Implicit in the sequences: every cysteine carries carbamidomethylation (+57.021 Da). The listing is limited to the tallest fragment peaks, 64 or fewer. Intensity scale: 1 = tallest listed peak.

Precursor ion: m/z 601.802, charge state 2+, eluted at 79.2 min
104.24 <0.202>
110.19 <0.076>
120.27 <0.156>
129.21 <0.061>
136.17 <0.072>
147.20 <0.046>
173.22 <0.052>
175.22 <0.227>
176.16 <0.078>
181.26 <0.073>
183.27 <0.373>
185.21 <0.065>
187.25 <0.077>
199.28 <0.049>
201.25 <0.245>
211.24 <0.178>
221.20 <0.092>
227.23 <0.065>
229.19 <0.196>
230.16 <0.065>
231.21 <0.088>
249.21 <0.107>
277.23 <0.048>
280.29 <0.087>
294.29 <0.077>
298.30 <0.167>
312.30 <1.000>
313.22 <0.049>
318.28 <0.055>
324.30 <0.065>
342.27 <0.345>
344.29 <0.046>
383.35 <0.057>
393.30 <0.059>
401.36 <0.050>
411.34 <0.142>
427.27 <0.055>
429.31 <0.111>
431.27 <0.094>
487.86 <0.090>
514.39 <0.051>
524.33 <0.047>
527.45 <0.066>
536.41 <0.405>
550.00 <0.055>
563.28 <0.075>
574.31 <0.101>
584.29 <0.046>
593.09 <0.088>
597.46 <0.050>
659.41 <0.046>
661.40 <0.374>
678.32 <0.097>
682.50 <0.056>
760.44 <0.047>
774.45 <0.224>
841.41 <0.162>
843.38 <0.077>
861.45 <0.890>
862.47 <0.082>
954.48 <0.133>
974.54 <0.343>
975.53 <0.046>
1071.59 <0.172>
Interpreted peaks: imm. H = 110.19, imm. F = 120.27, y1 = 175.22, a2 = 201.25, b2-H2O = 211.24, b2 = 229.19, y2-H2O = 294.29, y2 = 312.30, b3-H2O = 324.30, b3 = 342.27, a4 = 401.36, b4-H2O = 411.34, y3 = 427.27, b4 = 429.31, y7^2 = 431.27, y8^2 = 487.86, a5 = 514.39, b5-H2O = 524.33, y9^2 = 536.41, y4 = 574.31, prec-H2O^2 = 593.09, y5 = 661.40, y6 = 774.45, y7 = 861.45, y7 isotope = 862.47, y8 = 974.54, y8 isotope = 975.53, y9 = 1071.59
Sequence: MPISLSFDHR
How sure: 99%
Other possibilities: none
Mods: none
Monoisotopic mass: 1201.5914 Da
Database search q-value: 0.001
Observed mass: 1201.589 Da

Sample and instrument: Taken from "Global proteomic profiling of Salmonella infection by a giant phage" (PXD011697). The sample: organism: Salmonella enterica serovar Typhimurium; material: cells; medium: M9CA medium with glucose. Protein digestion was performed with trypsin. Instrument for these spectra: Orbitrap Fusion Lumos. Fragment masses are of low resolution, good to about 0.5 m/z.